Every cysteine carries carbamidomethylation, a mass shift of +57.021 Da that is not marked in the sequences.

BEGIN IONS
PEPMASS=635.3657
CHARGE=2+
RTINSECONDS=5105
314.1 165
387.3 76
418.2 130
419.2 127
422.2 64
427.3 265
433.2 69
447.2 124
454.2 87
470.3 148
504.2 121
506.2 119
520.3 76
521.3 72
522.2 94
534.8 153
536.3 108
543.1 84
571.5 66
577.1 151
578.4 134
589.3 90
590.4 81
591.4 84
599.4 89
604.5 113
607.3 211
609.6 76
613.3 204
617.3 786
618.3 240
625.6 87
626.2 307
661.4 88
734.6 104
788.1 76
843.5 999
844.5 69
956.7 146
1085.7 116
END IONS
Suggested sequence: LAELPEMVVLR (0.99)
PTMs: none | Monoisotopic mass: 1268.7162 Da | Matched intensity: 52% | Cleavages seen: 5 of 10 | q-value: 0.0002 | Protein match: Uncharacterized protein (MXAN_0085, Q1DG55) | Location: 159-169 | Protein's organism: Myxococcus xanthus | Precursor neutral mass: 1268.717 Da | Order not shown by the fragments: L1-A2, P5-E6, M7-V8, V9-R11
Labelled peaks: {"y3 +VLR": 387.3, "y5 +MV": 617.3, "y7 +PE": 843.5, "y7^2": 422.2, "y8 +L": 956.7, "y9 +E": 1085.7, "b3 +LAE": 314.1, "b4 +L": 427.3, "b5-H2O": 506.2, "precursor-H2O^2": 626.2, "y5 isotope": 618.3, "y7 isotope": 844.5}

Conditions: This sample is of Myxococcus xanthus DK 1622 origin. Recorded for this sample: strain: DK1622; material: colony cells from interaction zone; medium: CTT agar (1.5%); pairing: wild type with wild type (non-boundary); genotype: wild type. The proteins had been digested by trypsin. Spectra were acquired by CID fragmentation; the instrument was LTQ Orbitrap Velos. Expect fragment mass errors of up to 0.5 m/z.